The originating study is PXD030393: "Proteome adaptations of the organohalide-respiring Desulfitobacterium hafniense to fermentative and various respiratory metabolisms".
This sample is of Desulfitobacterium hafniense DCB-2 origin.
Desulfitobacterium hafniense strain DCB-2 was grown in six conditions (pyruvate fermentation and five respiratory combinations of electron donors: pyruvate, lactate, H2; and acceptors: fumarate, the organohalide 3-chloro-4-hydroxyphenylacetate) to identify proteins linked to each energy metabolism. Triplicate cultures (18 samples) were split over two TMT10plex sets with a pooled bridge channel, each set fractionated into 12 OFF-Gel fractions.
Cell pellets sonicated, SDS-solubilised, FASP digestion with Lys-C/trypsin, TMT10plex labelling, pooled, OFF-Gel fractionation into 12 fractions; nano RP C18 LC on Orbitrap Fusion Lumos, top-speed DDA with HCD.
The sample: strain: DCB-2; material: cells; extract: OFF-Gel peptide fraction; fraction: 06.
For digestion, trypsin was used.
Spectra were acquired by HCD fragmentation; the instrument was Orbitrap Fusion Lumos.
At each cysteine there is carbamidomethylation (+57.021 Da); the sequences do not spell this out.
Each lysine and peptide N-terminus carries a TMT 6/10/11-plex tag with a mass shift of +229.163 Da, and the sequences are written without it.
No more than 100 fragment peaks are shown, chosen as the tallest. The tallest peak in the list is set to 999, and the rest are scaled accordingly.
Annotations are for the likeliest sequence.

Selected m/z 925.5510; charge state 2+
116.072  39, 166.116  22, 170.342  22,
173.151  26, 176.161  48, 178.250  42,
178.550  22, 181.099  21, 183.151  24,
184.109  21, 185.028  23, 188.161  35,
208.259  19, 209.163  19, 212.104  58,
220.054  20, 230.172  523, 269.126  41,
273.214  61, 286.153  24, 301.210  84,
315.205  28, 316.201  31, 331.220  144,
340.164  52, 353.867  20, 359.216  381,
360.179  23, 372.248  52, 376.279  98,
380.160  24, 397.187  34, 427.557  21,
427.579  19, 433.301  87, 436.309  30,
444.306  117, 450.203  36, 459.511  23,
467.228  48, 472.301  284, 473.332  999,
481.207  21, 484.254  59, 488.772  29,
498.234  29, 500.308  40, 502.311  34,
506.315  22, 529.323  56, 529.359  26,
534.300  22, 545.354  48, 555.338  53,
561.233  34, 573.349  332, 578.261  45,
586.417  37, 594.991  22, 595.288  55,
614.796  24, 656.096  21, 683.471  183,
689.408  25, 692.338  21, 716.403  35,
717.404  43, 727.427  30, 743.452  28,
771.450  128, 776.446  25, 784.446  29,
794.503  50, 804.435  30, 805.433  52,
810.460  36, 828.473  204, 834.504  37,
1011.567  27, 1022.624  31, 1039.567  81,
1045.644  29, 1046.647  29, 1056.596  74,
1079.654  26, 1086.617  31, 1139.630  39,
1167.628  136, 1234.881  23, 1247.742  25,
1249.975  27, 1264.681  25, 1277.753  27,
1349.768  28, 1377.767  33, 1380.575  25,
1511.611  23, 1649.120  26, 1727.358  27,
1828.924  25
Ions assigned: 184.109 [internal-PN-CO]; 212.104 [internal-PN]; 230.172 [whole tag]; 269.126 [internal-GPN]; 331.220 [a1]; 340.164 [internal-PNQ]; 359.216 [b1]; 376.279 [y1]; 397.187 [internal-GPNQ]; 444.306 [a2]; 467.228 [internal-PTGPN]; 472.301 [b2]; 473.332 [y2]; 545.354 [a3]; 555.338 [b3-H2O]; 573.349 [b3]; 586.417 [y3]; 595.288 [internal-PTGPNQ]; 683.471 [y4]; 743.452 [a5]; 771.450 [b5]; 794.503 [y5-NH3]; 810.460 [b6-H2O]; 828.473 [b6]; 1022.624 [y7]; 1039.567 [b8]; 1079.654 [y8]; 1139.630 [a9]; 1167.628 [b9]; 1264.681 [b10]; 1277.753 [y10]; 1349.768 [a11]; 1377.767 [b11]
Suggested sequence: EITPTGPNQPIPK
Confidence: high
Lower-ranked matches: n/a
Modifications: only the fixed ones
Formula: C78[13C]8H142N18[15N]2O24
Calculated monoisotopic mass: 1849.0715 Da
Intensity explained: 67%
Bond coverage: 10 of 12
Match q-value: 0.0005
Source protein: CO-methylating acetyl-CoA synthase (Dhaf_2797, B8FXA2)
Species: Desulfitobacterium hafniense
Peptide ends: one end was not made by the enzyme
Residues whose order the peaks leave open: P4-T5, P7-N8